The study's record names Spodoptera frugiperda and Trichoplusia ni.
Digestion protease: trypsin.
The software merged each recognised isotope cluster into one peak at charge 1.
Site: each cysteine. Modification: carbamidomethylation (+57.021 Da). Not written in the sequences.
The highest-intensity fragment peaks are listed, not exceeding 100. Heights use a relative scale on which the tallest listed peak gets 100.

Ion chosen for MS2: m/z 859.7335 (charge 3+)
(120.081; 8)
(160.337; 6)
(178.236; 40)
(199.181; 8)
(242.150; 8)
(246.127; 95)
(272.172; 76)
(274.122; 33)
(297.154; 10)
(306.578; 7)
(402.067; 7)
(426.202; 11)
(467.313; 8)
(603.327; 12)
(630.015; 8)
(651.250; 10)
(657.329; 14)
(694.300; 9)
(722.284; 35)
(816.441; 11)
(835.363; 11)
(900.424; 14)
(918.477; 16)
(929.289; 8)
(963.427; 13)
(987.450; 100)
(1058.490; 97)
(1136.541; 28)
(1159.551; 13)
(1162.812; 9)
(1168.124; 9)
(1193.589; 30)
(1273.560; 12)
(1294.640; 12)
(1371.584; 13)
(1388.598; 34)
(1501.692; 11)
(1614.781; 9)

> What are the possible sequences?
#1 CIFDDALQILDNTASNEQQEPR, 0.99

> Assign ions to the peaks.
120.081 imm. F, 242.150 LQ internal, 246.127 a2, 272.172 y2, 274.122 b2, 651.250 b5, 657.329 y5, 722.284 b6, 835.363 b7, 900.424 y7, 963.427 b8, 987.450 y8, 1058.490 y9, 1159.551 y10, 1273.560 y11, 1371.584 y12-NH3, 1388.598 y12, 1501.692 y13, 1614.781 y14

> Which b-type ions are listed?
b2, b5, b6, b7 and b8.

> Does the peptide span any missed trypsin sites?
Count: 0.

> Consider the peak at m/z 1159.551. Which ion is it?
The ion y10 accounts for m/z 1159.551: the last 10 residues (TASNEQQEPR), charge 1+.

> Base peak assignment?
The ion y8 gives the peak at m/z 987.450; it corresponds to the last 8 residues (SNEQQEPR), charge 1+.